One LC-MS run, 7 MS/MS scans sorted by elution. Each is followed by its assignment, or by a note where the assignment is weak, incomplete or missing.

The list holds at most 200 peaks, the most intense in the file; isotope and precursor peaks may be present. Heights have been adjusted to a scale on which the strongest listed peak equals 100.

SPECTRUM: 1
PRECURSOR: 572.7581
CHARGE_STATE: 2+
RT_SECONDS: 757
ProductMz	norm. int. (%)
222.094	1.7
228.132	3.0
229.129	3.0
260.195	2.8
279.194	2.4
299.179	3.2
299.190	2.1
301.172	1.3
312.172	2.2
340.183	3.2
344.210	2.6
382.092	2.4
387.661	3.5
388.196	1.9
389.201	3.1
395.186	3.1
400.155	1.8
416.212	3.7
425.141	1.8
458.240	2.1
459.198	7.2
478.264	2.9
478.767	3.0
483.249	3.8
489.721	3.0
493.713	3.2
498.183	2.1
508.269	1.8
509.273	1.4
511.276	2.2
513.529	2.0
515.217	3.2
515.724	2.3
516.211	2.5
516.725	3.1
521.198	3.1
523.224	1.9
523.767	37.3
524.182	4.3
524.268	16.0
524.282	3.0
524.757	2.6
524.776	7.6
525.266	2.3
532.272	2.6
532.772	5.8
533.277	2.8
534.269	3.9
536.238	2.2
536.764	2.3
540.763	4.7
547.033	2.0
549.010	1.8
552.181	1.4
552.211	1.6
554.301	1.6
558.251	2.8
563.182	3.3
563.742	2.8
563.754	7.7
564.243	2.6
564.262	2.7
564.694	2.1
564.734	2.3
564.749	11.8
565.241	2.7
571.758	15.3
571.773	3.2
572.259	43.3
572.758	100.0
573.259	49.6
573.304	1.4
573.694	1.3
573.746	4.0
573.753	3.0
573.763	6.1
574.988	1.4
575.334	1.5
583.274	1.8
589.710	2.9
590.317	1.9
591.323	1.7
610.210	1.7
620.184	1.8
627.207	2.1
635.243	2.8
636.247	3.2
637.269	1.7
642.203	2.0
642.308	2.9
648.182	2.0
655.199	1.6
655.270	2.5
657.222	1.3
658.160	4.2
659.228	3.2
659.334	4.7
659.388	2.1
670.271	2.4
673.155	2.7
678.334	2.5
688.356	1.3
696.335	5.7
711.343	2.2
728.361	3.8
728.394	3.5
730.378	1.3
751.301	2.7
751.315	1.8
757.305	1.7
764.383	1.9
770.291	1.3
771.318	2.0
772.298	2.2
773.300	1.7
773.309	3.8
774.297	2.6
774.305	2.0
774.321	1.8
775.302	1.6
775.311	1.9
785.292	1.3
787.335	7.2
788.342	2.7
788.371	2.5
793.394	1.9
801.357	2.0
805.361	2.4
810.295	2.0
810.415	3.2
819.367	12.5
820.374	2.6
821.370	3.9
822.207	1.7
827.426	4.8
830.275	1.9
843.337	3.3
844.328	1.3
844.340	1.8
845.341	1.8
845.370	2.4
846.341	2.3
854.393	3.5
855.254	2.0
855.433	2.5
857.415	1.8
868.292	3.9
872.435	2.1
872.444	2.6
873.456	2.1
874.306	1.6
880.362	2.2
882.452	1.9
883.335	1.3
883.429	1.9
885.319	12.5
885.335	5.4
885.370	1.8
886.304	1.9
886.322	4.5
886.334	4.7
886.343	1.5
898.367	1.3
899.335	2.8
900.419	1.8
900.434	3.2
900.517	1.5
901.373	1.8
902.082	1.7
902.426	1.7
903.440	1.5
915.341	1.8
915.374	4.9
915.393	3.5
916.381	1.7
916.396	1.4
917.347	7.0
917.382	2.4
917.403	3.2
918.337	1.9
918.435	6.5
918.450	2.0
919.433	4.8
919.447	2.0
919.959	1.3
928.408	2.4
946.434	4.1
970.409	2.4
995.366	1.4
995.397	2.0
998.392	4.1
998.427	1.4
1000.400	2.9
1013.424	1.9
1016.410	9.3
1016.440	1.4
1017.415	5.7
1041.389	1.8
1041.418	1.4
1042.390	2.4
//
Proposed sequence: KVC[Carbamidomethyl]S[Phospho]TNDLK
Confidence: about even
Could also be: KVC[Carbamidomethyl]ST[Phospho]NDLK - about even
The site of the modification is ambiguous.
Source protein: Poly [ADP-ribose] polymerase 1 (PARP1, P09874)
Residues: 254-262
Annotation, taking the likeliest candidate: 260.195 y2; 590.317 y5; 757.305 y6; 917.347 y7; 1016.410 y8; 388.196 b3; 770.291 b6; 885.319 b7; 998.392 b8; 659.334 y6-H3PO4; 819.367 y7-H3PO4; 899.335 y7-H2O; 918.435 y8-H3PO4; 787.335 b7-H3PO4; 868.292 b7-NH3; 900.434 b8-H3PO4; 970.409 a8; 523.767 prec-H3PO4^2; 563.754 prec-H2O^2; 572.758 prec^2; 524.268 prec-H3PO4^2 isotope; 573.259 prec^2 isotope; 788.342 b7-H3PO4 isotope; 820.374 y7-H3PO4 isotope; 919.433 y8-H3PO4 isotope; 1017.415 y8 isotope

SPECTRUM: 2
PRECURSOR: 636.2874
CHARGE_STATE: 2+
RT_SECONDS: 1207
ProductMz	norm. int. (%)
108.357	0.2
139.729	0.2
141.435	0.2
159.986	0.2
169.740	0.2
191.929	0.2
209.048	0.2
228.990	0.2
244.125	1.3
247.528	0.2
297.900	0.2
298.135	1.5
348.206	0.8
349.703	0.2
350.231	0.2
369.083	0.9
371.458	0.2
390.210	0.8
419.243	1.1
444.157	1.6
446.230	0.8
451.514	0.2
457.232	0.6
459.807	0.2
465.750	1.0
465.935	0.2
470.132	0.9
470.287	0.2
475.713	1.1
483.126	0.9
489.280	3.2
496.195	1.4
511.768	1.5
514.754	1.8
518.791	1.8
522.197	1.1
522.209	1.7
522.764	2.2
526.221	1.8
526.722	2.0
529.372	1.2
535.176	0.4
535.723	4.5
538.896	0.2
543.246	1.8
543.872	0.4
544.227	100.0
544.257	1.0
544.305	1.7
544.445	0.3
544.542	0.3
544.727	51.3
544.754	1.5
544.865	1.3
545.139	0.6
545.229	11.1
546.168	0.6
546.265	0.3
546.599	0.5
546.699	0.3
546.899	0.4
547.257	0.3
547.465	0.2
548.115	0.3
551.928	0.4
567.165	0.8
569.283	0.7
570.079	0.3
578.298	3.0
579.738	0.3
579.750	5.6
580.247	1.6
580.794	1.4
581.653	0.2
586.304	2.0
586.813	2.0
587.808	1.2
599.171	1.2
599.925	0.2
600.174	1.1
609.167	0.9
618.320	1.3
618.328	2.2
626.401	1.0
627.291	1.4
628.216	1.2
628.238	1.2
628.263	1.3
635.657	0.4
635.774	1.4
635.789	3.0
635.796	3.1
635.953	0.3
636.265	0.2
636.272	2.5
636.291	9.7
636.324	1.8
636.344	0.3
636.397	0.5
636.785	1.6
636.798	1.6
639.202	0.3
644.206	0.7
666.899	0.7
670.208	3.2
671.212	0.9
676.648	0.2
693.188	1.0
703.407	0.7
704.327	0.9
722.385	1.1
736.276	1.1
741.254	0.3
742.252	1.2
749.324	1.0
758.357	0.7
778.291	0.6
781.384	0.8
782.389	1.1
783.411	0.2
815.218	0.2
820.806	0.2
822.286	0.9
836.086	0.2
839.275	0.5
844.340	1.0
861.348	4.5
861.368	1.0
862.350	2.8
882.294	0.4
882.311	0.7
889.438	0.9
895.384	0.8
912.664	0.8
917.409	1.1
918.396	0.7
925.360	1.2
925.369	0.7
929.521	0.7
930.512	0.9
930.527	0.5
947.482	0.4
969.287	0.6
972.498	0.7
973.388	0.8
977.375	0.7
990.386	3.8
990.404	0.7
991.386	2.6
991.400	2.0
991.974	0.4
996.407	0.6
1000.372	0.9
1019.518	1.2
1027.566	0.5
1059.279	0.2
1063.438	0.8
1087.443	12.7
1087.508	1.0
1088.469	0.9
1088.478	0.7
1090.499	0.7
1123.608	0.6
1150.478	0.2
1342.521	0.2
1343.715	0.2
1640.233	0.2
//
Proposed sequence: LAPEY[Phospho]EAAATR
Confidence: almost certain
Calculated monoisotopic mass: 1270.5595 Da
Bond coverage: 8 of 10
Source protein: Protein disulfide-isomerase A3 (PDIA3, P30101)
Residues: 63-73
Residues whose order the peaks leave open: T10-R11
Annotation: 489.280 y5; 618.320 y6; 861.348 y7; 990.386 y8; 1087.443 y9; 544.227 y9^2; 579.750 y10^2; 925.360 b8; 996.407 b9; 844.340 y7-NH3; 535.723 y9-NH3^2; 627.291 prec-H2O^2; 470.132 internal PEY[Phospho]; 599.171 internal PEY[Phospho]E; 670.208 internal PEY[Phospho]EA; 580.247 y10^2 isotope; 671.212 internal PEY[Phospho]EA isotope; 862.350 y7 isotope; 991.386 y8 isotope

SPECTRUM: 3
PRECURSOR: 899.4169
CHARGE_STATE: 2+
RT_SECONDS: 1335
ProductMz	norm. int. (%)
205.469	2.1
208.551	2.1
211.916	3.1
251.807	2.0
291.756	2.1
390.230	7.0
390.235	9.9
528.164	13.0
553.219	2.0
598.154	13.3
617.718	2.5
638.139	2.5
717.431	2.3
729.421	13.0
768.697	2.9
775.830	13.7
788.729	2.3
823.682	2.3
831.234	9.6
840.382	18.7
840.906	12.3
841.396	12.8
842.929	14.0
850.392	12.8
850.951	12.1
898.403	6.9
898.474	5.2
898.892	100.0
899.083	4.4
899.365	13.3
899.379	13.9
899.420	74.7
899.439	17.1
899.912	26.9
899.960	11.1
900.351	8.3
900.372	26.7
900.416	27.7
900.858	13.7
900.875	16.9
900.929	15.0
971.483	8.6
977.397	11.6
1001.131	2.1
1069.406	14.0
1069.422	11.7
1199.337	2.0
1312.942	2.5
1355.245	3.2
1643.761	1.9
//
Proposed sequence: NT[Phospho]VSQSISGDPEIDKK
Confidence: less likely
Could also be: NTVS[Phospho]QSISGDPEIDKK - less likely; NTVSQS[Phospho]ISGDPEIDKK - less likely; NTVSQSIS[Phospho]GDPEIDKK - less likely
The site of the modification is ambiguous.
Annotation, taking the likeliest candidate: 390.235 y3; 729.421 y6; 1069.422 b10; 971.483 y9-NH3; 899.420 prec^2

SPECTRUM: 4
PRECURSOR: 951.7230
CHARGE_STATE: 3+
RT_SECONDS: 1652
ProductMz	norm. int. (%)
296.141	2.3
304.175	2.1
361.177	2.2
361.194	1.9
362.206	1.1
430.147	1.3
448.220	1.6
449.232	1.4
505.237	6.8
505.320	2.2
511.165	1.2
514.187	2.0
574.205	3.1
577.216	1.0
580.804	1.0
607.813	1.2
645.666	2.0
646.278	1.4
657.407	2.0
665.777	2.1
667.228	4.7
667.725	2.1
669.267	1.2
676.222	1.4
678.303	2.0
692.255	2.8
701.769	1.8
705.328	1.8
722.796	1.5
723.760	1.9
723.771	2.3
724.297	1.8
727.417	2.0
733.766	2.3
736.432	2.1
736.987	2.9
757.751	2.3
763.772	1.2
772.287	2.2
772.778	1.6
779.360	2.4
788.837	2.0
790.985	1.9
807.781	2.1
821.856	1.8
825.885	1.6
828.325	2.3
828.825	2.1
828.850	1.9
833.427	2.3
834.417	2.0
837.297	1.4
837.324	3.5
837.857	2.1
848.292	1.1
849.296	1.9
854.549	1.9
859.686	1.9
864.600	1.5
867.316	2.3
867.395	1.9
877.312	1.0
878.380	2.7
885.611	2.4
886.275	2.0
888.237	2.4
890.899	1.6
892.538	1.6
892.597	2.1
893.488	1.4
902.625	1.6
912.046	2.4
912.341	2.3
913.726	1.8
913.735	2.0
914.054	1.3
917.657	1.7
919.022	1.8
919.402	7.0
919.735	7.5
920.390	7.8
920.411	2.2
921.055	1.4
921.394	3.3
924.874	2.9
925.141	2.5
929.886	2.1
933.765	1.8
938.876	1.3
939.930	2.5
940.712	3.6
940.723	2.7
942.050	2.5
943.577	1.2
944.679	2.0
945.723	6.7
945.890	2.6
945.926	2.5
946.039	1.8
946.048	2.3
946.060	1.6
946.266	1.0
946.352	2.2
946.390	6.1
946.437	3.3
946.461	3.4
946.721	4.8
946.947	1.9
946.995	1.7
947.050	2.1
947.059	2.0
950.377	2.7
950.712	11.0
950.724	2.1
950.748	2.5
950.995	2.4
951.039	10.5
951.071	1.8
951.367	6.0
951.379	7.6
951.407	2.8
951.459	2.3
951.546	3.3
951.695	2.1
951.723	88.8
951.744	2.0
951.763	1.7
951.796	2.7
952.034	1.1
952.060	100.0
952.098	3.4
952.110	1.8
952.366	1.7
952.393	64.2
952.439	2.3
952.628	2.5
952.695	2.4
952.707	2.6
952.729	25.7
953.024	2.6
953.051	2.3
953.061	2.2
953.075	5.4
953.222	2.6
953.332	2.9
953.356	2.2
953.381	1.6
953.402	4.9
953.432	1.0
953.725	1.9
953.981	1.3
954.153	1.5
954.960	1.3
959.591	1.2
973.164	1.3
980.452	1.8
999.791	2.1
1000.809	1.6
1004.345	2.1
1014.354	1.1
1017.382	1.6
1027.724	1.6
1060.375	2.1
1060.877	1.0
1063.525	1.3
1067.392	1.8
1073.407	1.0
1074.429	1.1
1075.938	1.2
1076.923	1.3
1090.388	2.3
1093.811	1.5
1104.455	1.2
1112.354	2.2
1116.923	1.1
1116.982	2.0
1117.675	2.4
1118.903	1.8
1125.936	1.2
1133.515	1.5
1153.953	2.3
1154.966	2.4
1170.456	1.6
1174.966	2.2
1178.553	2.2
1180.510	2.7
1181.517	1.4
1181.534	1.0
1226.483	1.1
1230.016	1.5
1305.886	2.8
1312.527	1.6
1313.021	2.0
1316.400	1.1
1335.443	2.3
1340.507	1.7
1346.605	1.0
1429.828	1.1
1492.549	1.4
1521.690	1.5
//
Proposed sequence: QTS[Phospho]NRS[Phospho]EPSGEINIDSSGETVGSGER
Confidence: less likely
Could also be: QTSNRS[Phospho]EPS[Phospho]GEINIDSSGETVGSGER - less likely; QTS[Phospho]NRSEPS[Phospho]GEINIDSSGETVGSGER - less likely; QT[Phospho]SNRS[Phospho]EPSGEINIDSSGETVGSGER - less likely
The site of the modification is ambiguous.
Annotation, taking the likeliest candidate: 361.177 y3; 448.220 y4; 505.237 y5; 1180.510 y12; 945.926 y19^2; 1312.527 y24^2; 511.165 b4; 574.205 b9^2; 667.228 b11^2; 723.771 b12^2; 837.324 b14^2; 1174.966 b21^2; 1316.400 b11-NH3; 772.287 b13-NH3^2; 828.325 b14-H2O^2; 1116.923 b20-NH3^2; 945.723 prec-H2O^3; 946.039 prec-NH3^3; 951.723 prec^3; 667.725 b11^2 isotope; 828.825 b14-H2O^2 isotope; 1181.517 y12 isotope; 1313.021 y24^2 isotope

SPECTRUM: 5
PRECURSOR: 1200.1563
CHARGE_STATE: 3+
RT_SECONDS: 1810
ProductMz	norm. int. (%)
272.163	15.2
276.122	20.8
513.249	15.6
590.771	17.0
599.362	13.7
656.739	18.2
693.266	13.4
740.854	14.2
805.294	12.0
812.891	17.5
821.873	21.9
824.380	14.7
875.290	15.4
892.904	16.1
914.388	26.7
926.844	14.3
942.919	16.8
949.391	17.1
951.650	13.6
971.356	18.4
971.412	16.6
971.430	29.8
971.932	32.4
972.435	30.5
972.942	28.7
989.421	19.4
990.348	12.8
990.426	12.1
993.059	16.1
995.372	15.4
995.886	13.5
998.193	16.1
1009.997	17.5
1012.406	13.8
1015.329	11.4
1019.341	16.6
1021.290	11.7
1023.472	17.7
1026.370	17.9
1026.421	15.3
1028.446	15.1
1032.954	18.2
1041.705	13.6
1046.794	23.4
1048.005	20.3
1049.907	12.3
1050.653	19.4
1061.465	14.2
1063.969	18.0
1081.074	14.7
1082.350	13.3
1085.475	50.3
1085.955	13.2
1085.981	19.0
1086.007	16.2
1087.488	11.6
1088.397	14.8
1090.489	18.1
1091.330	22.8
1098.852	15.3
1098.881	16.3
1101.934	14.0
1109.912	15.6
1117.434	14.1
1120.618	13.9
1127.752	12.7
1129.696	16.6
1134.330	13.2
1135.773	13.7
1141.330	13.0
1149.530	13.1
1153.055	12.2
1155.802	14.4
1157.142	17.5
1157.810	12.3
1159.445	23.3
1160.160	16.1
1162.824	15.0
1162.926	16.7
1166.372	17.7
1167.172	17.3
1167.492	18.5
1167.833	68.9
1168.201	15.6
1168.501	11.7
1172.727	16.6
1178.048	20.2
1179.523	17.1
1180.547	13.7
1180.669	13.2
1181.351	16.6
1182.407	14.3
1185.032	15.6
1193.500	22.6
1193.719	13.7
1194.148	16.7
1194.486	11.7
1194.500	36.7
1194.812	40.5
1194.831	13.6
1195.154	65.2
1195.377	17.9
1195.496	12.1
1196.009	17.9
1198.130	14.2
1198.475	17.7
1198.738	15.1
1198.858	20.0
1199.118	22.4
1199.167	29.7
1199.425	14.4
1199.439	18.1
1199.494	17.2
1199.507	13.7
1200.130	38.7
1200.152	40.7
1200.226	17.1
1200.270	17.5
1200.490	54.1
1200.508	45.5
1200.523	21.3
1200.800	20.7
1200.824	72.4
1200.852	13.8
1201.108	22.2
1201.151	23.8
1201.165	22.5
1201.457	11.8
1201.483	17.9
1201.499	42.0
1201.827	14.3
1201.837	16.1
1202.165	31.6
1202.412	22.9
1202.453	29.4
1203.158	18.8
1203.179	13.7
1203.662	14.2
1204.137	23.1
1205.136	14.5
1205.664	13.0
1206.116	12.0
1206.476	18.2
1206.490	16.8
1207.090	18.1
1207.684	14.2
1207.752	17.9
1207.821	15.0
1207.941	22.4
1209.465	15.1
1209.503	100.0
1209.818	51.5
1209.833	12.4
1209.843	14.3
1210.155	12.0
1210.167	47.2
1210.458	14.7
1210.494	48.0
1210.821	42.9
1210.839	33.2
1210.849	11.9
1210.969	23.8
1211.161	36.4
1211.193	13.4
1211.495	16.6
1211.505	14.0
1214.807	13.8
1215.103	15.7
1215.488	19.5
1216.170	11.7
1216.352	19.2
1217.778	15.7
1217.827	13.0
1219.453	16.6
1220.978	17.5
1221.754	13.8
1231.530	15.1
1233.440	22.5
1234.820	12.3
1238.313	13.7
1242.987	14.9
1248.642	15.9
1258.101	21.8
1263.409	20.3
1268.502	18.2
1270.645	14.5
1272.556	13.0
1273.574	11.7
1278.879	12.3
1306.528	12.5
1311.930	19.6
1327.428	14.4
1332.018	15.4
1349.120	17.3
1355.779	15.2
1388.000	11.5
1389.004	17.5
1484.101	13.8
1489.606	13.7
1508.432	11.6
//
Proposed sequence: S[Phospho]NDSTEQNLSDGTPMPDSYPTTPSSTDAATSESK
Confidence: about even
Could also be: RLGYGC[Carbamidomethyl]GYGGYRYSC[Carbamidomethyl]C[Carbamidomethyl]HPSC[Carbamidomethyl]YGGYWSSGFY via the M+1 peak - less likely
Annotation, taking the likeliest candidate: 1180.547 y12; 590.771 y12^2; 821.873 y16^2; 971.430 y19^2; 1085.475 y21^2; 914.388 y18-NH3^2; 1028.446 y20-NH3^2; 971.412 b9-H3PO4; 1194.148 prec-H2O^3; 1194.500 prec-NH3^3; 1200.152 prec^3; 971.932 y19^2 isotope; 972.435 y19^2 2nd isotope; 972.942 y19^2 3rd isotope; 1085.981 y21^2 isotope; 1194.486 prec-H2O^3 isotope; 1194.812 prec-H2O^3 2nd isotope; 1194.831 prec-NH3^3 isotope; 1195.154 prec-H2O^3 3rd isotope; 1200.490 prec^3 isotope

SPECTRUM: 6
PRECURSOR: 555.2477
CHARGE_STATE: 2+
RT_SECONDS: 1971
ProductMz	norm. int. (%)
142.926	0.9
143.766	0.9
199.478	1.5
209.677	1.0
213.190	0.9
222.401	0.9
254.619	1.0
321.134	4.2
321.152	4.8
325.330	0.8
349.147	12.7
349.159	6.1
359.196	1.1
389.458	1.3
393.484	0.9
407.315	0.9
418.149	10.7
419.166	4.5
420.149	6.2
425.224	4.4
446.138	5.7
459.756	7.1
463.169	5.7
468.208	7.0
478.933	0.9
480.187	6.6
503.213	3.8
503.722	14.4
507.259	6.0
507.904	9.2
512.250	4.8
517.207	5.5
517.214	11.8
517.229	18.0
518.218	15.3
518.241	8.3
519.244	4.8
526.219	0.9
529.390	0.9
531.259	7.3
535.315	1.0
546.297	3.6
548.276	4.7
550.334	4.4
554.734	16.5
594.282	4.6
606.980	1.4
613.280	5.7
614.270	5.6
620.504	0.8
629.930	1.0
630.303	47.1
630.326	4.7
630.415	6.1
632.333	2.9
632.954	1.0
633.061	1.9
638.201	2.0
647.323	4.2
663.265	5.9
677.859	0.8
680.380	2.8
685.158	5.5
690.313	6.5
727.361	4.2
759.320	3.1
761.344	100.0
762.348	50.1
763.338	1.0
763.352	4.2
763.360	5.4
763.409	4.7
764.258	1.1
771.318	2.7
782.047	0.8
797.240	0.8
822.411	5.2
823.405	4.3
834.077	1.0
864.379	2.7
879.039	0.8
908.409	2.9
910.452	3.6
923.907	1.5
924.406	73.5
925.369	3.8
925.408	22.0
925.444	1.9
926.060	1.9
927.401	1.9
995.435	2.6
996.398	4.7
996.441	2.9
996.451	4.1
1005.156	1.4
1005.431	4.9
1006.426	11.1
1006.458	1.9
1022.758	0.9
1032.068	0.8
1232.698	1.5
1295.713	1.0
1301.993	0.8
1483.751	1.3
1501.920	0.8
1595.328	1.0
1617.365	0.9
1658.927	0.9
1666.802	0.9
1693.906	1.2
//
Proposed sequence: NAYMLVY[Phospho]R
Confidence: almost certain
Calculated monoisotopic mass: 1108.4777 Da
Bond coverage: 6 of 7
Source protein: Ubiquitin carboxyl-terminal hydrolase 48 (USP48, Q86UV5)
Residues: 412-419
Residues whose order the peaks leave open: Y7-R8
Annotation: 418.149 y2; 517.214 y3; 630.303 y4; 761.344 y5; 924.406 y6; 995.435 y7; 349.147 b3; 480.187 b4; 613.280 y4-NH3; 463.169 b4-NH3; 321.152 a3; 507.259 internal YMLV; 762.348 y5 isotope; 763.352 y5 2nd isotope; 925.408 y6 isotope; 996.441 y7 isotope

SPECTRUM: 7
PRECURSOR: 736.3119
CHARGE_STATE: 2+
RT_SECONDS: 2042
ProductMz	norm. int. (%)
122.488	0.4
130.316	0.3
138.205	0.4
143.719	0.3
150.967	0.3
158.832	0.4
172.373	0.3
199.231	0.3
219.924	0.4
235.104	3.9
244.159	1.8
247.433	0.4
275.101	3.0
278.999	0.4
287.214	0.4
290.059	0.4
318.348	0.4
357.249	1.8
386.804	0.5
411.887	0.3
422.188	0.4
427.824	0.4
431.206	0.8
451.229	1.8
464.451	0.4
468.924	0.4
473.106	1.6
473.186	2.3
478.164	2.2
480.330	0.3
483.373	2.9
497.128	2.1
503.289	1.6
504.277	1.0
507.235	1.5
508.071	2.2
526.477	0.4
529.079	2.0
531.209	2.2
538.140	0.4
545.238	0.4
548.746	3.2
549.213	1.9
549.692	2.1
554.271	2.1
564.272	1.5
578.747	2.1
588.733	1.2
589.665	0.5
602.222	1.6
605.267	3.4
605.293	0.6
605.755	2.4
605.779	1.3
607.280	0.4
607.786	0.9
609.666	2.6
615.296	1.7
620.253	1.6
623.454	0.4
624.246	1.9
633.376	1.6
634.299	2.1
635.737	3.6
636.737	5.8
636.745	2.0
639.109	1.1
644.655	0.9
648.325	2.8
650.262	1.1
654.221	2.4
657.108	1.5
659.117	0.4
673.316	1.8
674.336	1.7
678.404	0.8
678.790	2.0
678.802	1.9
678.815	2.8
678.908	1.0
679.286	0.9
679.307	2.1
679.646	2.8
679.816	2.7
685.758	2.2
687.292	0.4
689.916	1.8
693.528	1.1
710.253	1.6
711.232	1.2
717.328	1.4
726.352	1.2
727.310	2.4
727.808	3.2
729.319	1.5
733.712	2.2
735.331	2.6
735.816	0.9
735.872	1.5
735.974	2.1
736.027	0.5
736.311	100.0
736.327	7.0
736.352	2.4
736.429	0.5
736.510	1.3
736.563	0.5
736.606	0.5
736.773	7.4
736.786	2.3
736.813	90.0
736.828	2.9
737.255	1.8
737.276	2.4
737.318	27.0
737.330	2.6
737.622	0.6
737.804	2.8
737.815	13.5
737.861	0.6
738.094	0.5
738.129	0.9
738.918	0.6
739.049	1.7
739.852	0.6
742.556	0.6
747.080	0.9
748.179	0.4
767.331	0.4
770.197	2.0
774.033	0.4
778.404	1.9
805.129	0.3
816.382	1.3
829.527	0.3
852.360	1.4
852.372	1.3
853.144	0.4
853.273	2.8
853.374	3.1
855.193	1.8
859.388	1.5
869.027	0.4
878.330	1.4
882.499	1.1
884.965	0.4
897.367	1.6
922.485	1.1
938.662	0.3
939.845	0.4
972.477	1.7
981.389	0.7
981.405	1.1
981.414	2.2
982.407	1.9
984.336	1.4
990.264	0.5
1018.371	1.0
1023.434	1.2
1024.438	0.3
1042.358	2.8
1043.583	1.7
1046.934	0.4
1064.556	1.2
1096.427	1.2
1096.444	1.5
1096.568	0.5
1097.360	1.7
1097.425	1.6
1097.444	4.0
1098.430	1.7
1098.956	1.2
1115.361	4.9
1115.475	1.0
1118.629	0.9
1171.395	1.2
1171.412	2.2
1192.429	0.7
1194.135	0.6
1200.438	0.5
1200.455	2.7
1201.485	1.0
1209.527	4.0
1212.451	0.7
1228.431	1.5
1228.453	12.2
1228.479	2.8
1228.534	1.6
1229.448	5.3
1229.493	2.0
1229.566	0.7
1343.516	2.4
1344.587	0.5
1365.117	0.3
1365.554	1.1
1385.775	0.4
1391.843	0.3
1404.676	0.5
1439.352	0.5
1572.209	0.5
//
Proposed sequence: DFLDEHY[Phospho]DIPK
Confidence: almost certain
Calculated monoisotopic mass: 1470.6068 Da
Bond coverage: 7 of 10
Source protein: SHC SH2 domain-binding protein 1 (SHCBP1, Q8NEM2)
Residues: 518-528
Residues whose order the peaks leave open: H6-D8, P10-K11
Annotation: 357.249 y3; 852.360 y6; 981.405 y7; 1096.427 y8; 1209.527 y9; 605.267 y9^2; 678.802 y10^2; 620.253 b5; 1115.361 b8; 1228.453 b9; 1097.360 b8-H2O; 235.104 a2; 1200.455 a9; 727.310 prec-H2O^2; 727.808 prec-NH3^2; 736.311 prec^2; 1229.448 b9 isotope

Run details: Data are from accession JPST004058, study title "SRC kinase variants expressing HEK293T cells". The sample was sourced from Homo sapiens. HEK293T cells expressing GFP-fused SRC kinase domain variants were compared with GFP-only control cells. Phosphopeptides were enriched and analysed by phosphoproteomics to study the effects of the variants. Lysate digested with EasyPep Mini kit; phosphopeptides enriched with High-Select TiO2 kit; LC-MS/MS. enzyme=trypsin.